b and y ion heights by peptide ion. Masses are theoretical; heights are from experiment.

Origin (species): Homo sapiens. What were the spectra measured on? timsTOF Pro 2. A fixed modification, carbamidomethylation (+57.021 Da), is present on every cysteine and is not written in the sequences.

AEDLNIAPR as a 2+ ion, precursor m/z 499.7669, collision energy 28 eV
272.172(35) y2+;
316.114(22) b3+;
343.209(24) y3+;
429.198(40) b4+;
456.293(31) y4+;
543.241(27) b5+;
570.336(27) y5+;
656.325(12) b6+;
683.420(43) y6+;
798.447(100) y7+;
927.489(22) y8+

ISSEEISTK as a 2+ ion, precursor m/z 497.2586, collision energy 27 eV
201.123(41) b2+;
248.160(35) y2+;
335.193(64) y3+;
448.277(29) y4+;
546.241(21) b5+;
577.319(55) y5+;
706.362(30) y6+;
746.357(28) b7+;
793.394(100) y7+;
880.426(89) y8+

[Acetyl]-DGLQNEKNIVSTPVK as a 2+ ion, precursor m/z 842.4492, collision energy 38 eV
343.234(43) y3+;
444.282(50) y4+;
531.314(20) y5+;
570.252(100) b5+;
630.382(33) y6+;
743.466(45) y7+;
827.389(19) b7+;
857.509(84) y8+;
1054.516(39) b9+;
1153.585(41) b10+;
1240.617(40) b11+

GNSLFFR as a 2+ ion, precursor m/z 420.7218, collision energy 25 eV
259.104(10) b3+;
322.187(34) y2+;
372.188(9) b4+;
469.256(100) y3+;
582.340(56) y4+;
669.372(60) y5+;
783.415(6) y6+

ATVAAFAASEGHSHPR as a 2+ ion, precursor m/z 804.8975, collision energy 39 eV
272.160(56) b3+;
272.172(54) y2+;
343.198(63) b4+;
409.231(46) y3+;
414.235(100) b5+;
496.263(46) y4+;
561.303(31) b6+;
632.340(35) b7+;
633.322(73) y5+;
690.343(68) y6+;
819.386(29) y7+;
906.418(14) y8+;
977.455(25) y9+;
1048.492(61) y10+;
1195.560(26) y11+;
1200.564(31) b13+;
1266.597(67) y12+;
1337.635(68) y13+

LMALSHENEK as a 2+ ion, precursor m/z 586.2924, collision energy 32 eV
245.132(33) b2+;
316.169(51) b3+;
390.198(32) y3+;
429.253(28) b4+;
516.285(25) b5+;
519.241(20) y4+;
653.344(11) b6+;
656.300(31) y5+;
743.332(100) y6+;
782.387(29) b7+;
856.416(59) y7+;
896.429(22) b8+;
927.453(39) y8+;
1025.472(18) b9+;
1058.494(62) y9+

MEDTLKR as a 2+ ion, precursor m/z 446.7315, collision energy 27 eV
261.090(25) b2+;
303.214(23) y2+;
416.298(30) y3+;
477.165(28) b4+;
517.346(47) y4+;
590.249(15) b5+;
632.373(100) y5+;
761.415(90) y6+

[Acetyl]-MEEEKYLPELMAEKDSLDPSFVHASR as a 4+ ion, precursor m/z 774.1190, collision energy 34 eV
303.101(53) b2+;
333.188(51) y3+;
402.212(45) y7++;
432.144(22) b3+;
450.738(81) y8++;
470.247(100) y4+;
561.186(53) b4+;
564.793(46) y10++;
569.315(45) y5+;
665.823(38) y12++;
716.384(33) y6+;
729.870(29) y13++;
794.392(46) y14++;
803.416(36) y7+;
829.910(34) y15++;
852.344(39) b6+;
895.431(39) y16++;
900.469(61) y8+;
939.929(46) b15++;
965.428(35) b7+;
983.445(48) b16++;
1015.496(49) y9+;
1016.494(38) y18++;
1039.987(42) b17++;
1062.481(30) b8+;
1065.020(30) y19++;
1097.500(52) b18++;
1189.543(39) b20++;
1191.524(53) b9+;
1304.608(30) b10+;
1330.639(17) y12+;
1331.663(18) y23++

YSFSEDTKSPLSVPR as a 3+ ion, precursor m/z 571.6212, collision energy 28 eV
251.103(18) b2+;
272.172(13) y2+;
334.708(22) y6++;
371.240(15) y3+;
378.224(24) y7++;
398.171(20) b3+;
442.272(15) y8++;
458.272(40) y4+;
479.711(13) b8++;
485.203(14) b4+;
492.795(13) y9++;
523.227(33) b9++;
550.309(16) y10++;
571.356(11) y5+;
571.754(16) b10++;
614.246(9) b5+;
614.830(32) y11++;
628.296(14) b11++;
658.346(41) y12++;
668.409(20) y6+;
729.273(17) b6+;
731.880(58) y13++;
755.441(29) y7+;
775.396(100) y14++;
830.320(12) b7+;
883.536(18) y8+;
958.415(6) b8+;
984.584(14) y9+;
1045.447(6) b9+;
1099.611(17) y10+;
1228.653(15) y11+

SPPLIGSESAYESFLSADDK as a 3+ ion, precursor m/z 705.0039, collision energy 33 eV
262.140(13) y2+;
282.145(31) b3+;
377.167(34) y3+;
395.229(42) b4+;
441.714(60) y8++;
448.204(54) y4+;
508.313(18) b5+;
535.236(93) y5+;
565.334(35) b6+;
587.767(29) y10++;
648.320(58) y6+;
652.366(34) b7+;
781.409(35) b8+;
795.388(67) y7+;
859.891(40) y16++;
868.441(25) b9+;
882.420(100) y8+;
916.433(32) y17++;
939.478(68) b10+;
964.960(38) y18++;
1011.463(71) y9+;
1013.486(19) y19++;
1102.542(6) b11+;
1174.526(14) y10+;
1245.563(13) y11+;
1318.616(6) b13+

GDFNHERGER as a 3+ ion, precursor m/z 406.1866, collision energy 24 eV
286.117(60) b5++;
323.667(54) y5++;
361.183(46) y3+;
392.196(84) y6++;
449.218(100) y7++;
517.284(45) y4+;
522.752(74) y8++;
580.266(62) y9++;
700.269(22) b6+